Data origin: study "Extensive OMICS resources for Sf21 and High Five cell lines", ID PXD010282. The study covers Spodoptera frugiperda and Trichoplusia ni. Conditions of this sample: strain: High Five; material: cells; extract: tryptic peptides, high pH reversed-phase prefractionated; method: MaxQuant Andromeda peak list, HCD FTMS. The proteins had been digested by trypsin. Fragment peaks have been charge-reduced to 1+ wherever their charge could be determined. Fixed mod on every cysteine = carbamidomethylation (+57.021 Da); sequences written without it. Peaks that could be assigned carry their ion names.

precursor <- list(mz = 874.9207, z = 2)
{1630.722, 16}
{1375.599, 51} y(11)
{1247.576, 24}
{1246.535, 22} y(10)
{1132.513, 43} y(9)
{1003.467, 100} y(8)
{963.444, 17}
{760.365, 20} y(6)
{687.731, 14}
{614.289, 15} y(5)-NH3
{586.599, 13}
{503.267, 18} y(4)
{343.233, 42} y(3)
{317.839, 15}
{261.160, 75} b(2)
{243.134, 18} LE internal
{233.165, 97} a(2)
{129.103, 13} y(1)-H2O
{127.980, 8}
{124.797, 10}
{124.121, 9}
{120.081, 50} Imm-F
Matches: {"LFLENEGWEQCPVK": "very strong"}
Mods: only the fixed ones
Formula: C79H117N19O24S
Precursor error: +1.7 ppm
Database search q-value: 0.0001
Neutral mass: 1747.827 Da
Order not shown by the fragments: L1-F2, G7-W8, E9-Q10, P12-K14